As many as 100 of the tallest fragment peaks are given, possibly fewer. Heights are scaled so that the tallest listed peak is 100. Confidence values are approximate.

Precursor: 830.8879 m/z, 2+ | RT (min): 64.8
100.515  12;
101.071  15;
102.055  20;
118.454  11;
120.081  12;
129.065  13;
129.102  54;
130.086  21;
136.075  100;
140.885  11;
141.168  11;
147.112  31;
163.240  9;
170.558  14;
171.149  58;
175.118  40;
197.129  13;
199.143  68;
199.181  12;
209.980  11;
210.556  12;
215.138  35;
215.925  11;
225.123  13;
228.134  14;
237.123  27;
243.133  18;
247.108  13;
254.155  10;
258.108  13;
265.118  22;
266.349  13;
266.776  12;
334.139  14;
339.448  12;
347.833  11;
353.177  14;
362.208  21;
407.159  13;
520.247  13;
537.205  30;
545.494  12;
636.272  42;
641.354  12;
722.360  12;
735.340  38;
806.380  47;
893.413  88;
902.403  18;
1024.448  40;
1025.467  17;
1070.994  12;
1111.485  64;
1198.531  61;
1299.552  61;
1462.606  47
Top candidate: VVYTSSMSAVVC(cam)SDR (prob. 0.99)
PTMs: carbamidomethylation on C12
Theoretical neutral mass: 1659.7596 Da
Error: +1.0 ppm
Intensity explained: 61%
Protein: NAD-dependent epimerase/dehydratase domain-containing protein (AXG93_3105s1010, A0A176WLD9)
Location: 136-150
Species: Marchantia polymorpha
Observed mass: 1659.761 Da
Labelled peaks:
- 136.075: immonium Y
- 893.413: y8
- 199.143: b2
- 1111.485: y10
- 1198.531: y11
- 1299.552: y12
- 171.149: a2
- 806.380: y7
- 1462.606: y13
- 636.272: y5
- 175.118: y1
- 1024.448: y9
- 735.340: y6
- 537.205: y4
- 237.123: int(YT-CO)
- 265.118: int(YT)
- 362.208: b3
- 247.108: int(YT-H2O)
- 407.159: int(TSSM)

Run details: The origin of the sample is Marchantia polymorpha. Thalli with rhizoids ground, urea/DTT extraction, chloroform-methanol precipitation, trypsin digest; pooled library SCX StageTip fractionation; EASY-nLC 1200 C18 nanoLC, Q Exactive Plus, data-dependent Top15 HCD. Conditions of this sample: run type: fraction series; material: thallus with rhizoids; pooled conditions: Tak-1, Tak-2, Mpfer-1, Mpmri-1; extract: strong cation exchange fractionation; fraction: SCX fraction 5. enzyme=trypsin. Instrument: Q Exactive Plus, HCD.